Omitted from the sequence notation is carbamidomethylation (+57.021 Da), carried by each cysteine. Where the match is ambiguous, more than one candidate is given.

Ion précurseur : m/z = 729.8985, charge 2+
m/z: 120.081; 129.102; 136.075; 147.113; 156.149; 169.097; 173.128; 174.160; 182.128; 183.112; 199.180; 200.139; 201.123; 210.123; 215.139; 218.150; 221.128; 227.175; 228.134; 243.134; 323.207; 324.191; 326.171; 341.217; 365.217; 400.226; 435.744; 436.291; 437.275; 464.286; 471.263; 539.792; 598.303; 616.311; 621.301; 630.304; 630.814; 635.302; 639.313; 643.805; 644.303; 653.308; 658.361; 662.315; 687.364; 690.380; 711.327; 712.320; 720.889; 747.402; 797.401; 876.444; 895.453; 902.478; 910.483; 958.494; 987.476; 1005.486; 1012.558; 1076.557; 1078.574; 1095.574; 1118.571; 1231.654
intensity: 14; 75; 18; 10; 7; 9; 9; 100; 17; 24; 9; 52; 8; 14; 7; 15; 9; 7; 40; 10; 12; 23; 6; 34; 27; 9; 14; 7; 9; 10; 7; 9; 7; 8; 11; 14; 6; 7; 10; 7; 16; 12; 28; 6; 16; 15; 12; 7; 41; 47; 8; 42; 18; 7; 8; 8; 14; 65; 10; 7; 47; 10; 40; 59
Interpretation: QVLLEEGPEVFAK
Est. probability: 0.99
Mods: none
Elemental formula: C67H107N15O21
Theoretical neutral mass: 1457.7766 Da
Mass error: +4.0 ppm
Share of listed intensity explained: 58%
Backbone bonds with an ion: 10 of 12
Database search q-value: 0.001
Organism: Candida albicans
Precursor neutral mass: 1457.782 Da
Fragment assignments: F immonium (120.081); y1-H2O+ (129.102); y1+ (147.113); int(LL-CO) (199.180); a2+ (200.139); y2-NH3+ (201.123); b2-H2O+ (210.123); int(LE-CO) (215.139); y2+ (218.150); int(LL) (227.175); b2+ (228.134); int(LE) (243.134); b3-H2O+ (323.207); b3-NH3+ (324.191); int(PEV) (326.171); b3+ (341.217); y3+ (365.217); b4-H2O+ (436.291); b4-NH3+ (437.275); y4+ (464.286); y6+ (690.380); parent-H2O++ (720.889); y7+ (747.402); y8+ (876.444); y9-H2O+ (987.476); y9+ (1005.486); b10-H2O+ (1076.557); y10+ (1118.571); y11+ (1231.654)

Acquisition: Source species: Candida albicans. The proteins had been digested by trypsin. Analysis was carried out on Q Exactive HF.